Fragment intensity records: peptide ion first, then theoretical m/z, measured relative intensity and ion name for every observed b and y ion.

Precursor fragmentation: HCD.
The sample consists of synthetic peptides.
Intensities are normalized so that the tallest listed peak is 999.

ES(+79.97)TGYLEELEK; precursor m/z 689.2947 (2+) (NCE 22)
147.1128 : 170 (y1)
276.1554 : 170 (y2)
297.0482 : 60 (b2)
389.2395 : 150 (y3)
398.0959 : 20 (b3)
455.1174 : 40 (b4)
462.2397 : 20 (y7^2)
490.7504 : 20 (y8^2)
518.2820 : 360 (y4)
541.2742 : 50 (y9^2)
618.1807 : 30 (b5)
647.3246 : 789 (y5)
760.4087 : 999 (y6)
923.4720 : 190 (y7)
980.4935 : 310 (y8)
1081.5411 : 120 (y9)

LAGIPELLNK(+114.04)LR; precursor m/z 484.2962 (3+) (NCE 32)
175.1190 : 210 (y1)
185.1284 : 300 (b2)
242.1499 : 509 (b3)
288.2030 : 210 (y2)
355.2340 : 270 (b4)
530.3409 : 250 (y3)
548.8273 : 999 (y8^2)
581.3293 : 260 (b6)
644.3839 : 719 (y4)
694.4134 : 120 (b7)
757.4679 : 380 (y5)
870.5519 : 310 (y6)
999.5945 : 220 (y7)
1096.6473 : 370 (y8)

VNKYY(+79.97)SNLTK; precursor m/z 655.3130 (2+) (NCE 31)
147.1128 : 210 (y1)
214.1186 : 140 (b2)
248.1605 : 310 (y2)
342.2136 : 70 (b3)
361.2445 : 50 (y3)
475.1944 : 20 (b7^2)
475.2875 : 30 (y4)
484.7099 : 20 (y7^2)
505.2769 : 110 (b4)
531.7365 : 20 (b8^2)
548.7574 : 999 (y8^2)
562.3195 : 110 (y5)
582.2603 : 40 (b9^2)
605.7788 : 729 (y9^2)
748.3066 : 50 (b5)
805.3492 : 370 (y6)
835.3386 : 20 (b6)
949.3815 : 80 (b7)
968.4125 : 899 (y7)
1062.4656 : 80 (b8)
1096.5074 : 270 (y8)
1163.5133 : 40 (b9)

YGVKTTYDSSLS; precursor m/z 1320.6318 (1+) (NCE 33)
219.1339 : 40 (y2)
221.0921 : 619 (b2)
320.1605 : 390 (b3)
448.2554 : 430 (b4)
508.2249 : 30 (y5)
549.3031 : 999 (b5)
650.3508 : 430 (b6)
813.4141 : 340 (b7)
928.4411 : 390 (b8)
1001.4786 : 240 (y9)
1015.4731 : 120 (b9)
1100.5470 : 50 (y10)
1102.5051 : 160 (b10)
1157.5685 : 40 (y11)
1215.5892 : 160 (b11)

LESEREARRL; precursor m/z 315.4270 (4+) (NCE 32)
132.1019 : 20 (y1)
258.1743 : 999 (y4^2)
267.4998 : 190 (y6^3)
288.2030 : 100 (y2)
322.6956 : 110 (y5^2)
339.5247 : 370 (y8^3)
376.5354 : 230 (b9^3)
382.5389 : 400 (y9^3)

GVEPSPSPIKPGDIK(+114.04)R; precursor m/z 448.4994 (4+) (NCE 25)
157.0972 : 440 (b2)
175.1190 : 50 (y1)
286.1397 : 80 (b3)
379.8961 : 170 (y9^3)
383.1925 : 30 (b4)
400.2247 : 140 (y6^2)
408.9068 : 20 (y10^3)
417.2568 : 60 (y2)
441.2578 : 440 (y11^3)
464.2722 : 270 (y7^2)
502.6193 : 210 (y13^3)
520.8142 : 50 (y8^2)
530.3409 : 50 (y3)
539.6263 : 60 (b15^3)
567.2773 : 40 (b6)
569.3406 : 999 (y9^2)
612.8566 : 250 (y10^2)
631.3248 : 20 (b13^2)
645.3679 : 30 (y4)
661.3830 : 480 (y11^2)
702.3893 : 40 (y5)
704.8990 : 230 (y12^2)
799.4421 : 390 (y6)
927.5370 : 30 (y7)

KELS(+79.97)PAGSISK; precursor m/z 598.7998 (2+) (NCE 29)
147.1128 : 40 (y1)
234.1448 : 80 (y2)
258.1448 : 999 (b2)
371.2289 : 30 (b3)
491.2824 : 30 (y5)
659.3723 : 160 (y7)
826.3706 : 30 (y8)
850.3706 : 20 (b8)
939.4547 : 40 (y9)
963.4547 : 20 (b9)
1050.4867 : 30 (b10)
1068.4973 : 10 (y10)

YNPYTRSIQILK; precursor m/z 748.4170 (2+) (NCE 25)
147.1128 : 250 (y1)
260.1969 : 280 (y2)
278.1135 : 270 (b2)
373.2809 : 90 (y3)
375.1663 : 10 (b3)
501.3395 : 50 (y4)
538.2296 : 10 (b4)
562.2802 : 220 (b9^2)
609.8639 : 999 (y10^2)
614.4236 : 10 (y5)
618.8222 : 260 (b10^2)
666.8853 : 140 (y11^2)
675.3643 : 160 (b11^2)
701.4556 : 20 (y6)
795.3784 : 20 (b6)
857.5567 : 20 (y7)
882.4105 : 10 (b7)
958.6044 : 50 (y8)
995.4945 : 70 (b8)
1121.6677 : 20 (y9)
1123.5531 : 160 (b9)
1218.7205 : 270 (y10)
1236.6372 : 300 (b10)
1349.7212 : 250 (b11)

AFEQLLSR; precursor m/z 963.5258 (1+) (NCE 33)
175.1190 : 999 (y1)
219.1128 : 490 (b2)
262.1510 : 210 (y2)
348.1554 : 450 (b3)
476.2140 : 839 (b4)
488.3191 : 140 (y4)
589.2980 : 709 (b5)
616.3777 : 819 (y5)
702.3821 : 290 (b6)

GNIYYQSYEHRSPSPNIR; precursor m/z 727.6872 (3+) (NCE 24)
172.0717 : 320 (b2)
175.1190 : 20 (y1)
285.1557 : 360 (b3)
448.2191 : 100 (b4)
463.7620 : 40 (y8^2)
532.2914 : 100 (y9^2)
596.8127 : 70 (y10^2)
611.2824 : 40 (b5)
678.3444 : 100 (y11^2)
683.3835 : 60 (y6)
706.3231 : 30 (b11^2)
721.8604 : 360 (y12^2)
739.3409 : 20 (b6)
749.8391 : 50 (b12^2)
770.4155 : 30 (y7)
785.8896 : 500 (y13^2)
867.4213 : 959 (y14^2)
948.9530 : 999 (y15^2)
1003.9714 : 20 (b17^2)
1005.4951 : 140 (y16^2)